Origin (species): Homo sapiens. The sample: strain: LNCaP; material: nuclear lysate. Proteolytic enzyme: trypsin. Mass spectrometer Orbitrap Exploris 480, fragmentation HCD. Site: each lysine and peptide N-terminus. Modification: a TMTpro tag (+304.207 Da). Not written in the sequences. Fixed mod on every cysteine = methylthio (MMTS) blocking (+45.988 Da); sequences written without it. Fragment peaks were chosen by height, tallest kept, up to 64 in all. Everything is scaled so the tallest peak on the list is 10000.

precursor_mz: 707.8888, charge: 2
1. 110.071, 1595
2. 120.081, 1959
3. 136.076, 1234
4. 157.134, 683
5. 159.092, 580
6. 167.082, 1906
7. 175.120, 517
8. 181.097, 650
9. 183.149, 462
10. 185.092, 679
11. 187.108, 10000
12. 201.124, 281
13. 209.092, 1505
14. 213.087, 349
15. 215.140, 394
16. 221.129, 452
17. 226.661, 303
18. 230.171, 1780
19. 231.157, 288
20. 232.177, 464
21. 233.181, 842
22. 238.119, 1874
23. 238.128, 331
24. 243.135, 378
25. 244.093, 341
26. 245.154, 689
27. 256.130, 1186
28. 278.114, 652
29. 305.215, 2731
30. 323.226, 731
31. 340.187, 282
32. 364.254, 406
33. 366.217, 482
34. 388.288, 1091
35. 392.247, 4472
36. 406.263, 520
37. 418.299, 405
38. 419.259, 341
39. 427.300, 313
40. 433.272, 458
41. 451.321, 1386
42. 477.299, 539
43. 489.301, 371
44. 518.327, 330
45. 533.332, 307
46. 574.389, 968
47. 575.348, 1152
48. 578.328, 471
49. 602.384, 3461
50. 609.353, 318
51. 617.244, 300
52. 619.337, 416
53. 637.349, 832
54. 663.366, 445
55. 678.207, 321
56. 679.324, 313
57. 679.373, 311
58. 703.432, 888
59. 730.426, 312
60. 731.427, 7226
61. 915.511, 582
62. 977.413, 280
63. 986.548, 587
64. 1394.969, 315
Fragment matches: y2 187.108 | b4 731.427 | b1 392.247 | b3 602.384 | intact tag 305.215 | int(PS-H2O) 167.082 | int(PSA-H2O) 238.119 | int(PSA) 256.130 | a3 574.389 | a4 703.432 | int(PS) 185.092 | b7 986.548 | b6 915.511 | a1 364.254 | int(IE-CO) 215.140 | int(IE) 243.135 | b2 489.301 | int(PIE) 340.187
Candidate sequences:
- SPIEPSALEPA [firm, 99%]
PTMs: only the fixed ones
Intensity explained: 57%
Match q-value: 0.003
Species: Homo sapiens
Precursor neutral mass: 1413.763 Da
Peptide ends: one end was not made by the enzyme